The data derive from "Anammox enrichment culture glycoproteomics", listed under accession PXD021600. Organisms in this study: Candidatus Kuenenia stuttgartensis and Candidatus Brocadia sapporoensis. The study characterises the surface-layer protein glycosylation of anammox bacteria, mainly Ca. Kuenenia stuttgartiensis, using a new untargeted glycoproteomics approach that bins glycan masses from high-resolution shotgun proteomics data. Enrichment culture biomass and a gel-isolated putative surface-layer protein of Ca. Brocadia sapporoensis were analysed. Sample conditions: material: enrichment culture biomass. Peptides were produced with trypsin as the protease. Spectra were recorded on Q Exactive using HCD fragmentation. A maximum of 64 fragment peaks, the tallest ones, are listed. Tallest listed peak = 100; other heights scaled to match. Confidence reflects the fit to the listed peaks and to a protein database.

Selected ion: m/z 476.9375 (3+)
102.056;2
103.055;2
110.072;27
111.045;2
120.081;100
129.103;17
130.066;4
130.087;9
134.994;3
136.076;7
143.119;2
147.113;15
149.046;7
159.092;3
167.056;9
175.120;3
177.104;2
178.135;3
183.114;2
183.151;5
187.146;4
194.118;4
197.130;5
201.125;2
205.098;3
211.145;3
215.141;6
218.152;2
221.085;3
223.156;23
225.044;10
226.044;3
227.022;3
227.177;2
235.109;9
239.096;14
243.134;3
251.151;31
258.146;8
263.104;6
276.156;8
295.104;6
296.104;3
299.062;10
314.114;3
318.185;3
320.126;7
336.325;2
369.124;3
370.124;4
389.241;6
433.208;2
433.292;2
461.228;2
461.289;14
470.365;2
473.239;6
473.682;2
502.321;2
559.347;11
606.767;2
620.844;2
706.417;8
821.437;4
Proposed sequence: HIPLFDFGLLEK
Certainty: 99%
Close rivals: none
Modifications: none | Chemical formula: C70H105N15O17 | Error: +6.6 ppm | Matched intensity: 71% | Bonds covered: 9 of 11 | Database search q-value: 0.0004 | Order not shown by the fragments: H1-I2, P3-L4
Labelled peaks:
102.056;2 Imm-E
103.055;2 unassigned
110.072;27 Imm-H
111.045;2 unassigned
120.081;100 Imm-F
129.103;17 y1-H2O
130.066;4 unassigned
130.087;9 y1-NH3
134.994;3 unassigned
136.076;7 unassigned
143.119;2 unassigned
147.113;15 y1
149.046;7 unassigned
159.092;3 unassigned
167.056;9 unassigned
175.120;3 unassigned
177.104;2 int FG-CO
178.135;3 unassigned
183.114;2 unassigned
183.151;5 int IP-CO
187.146;4 unassigned
194.118;4 unassigned
197.130;5 unassigned
201.125;2 unassigned
205.098;3 int FG
211.145;3 int IP
215.141;6 int LE-CO
218.152;2 unassigned
221.085;3 unassigned
223.156;23 a2
225.044;10 unassigned
226.044;3 unassigned
227.022;3 unassigned
227.177;2 int LL
235.109;9 int FD-CO
239.096;14 unassigned
243.134;3 int LE
251.151;31 b2
258.146;8 y2-H2O
263.104;6 int FD
276.156;8 y2
295.104;6 unassigned
296.104;3 unassigned
299.062;10 unassigned
314.114;3 unassigned
318.185;3 int FGL
320.126;7 int DFG
336.325;2 unassigned
369.124;3 unassigned
370.124;4 unassigned
389.241;6 y3
433.208;2 int DFGL
433.292;2 a4
461.228;2 unassigned
461.289;14 b4
470.365;2 unassigned
473.239;6 int PLFD
473.682;2 unassigned
502.321;2 y4
559.347;11 y5
606.767;2 unassigned
620.844;2 unassigned
706.417;8 y6
821.437;4 y7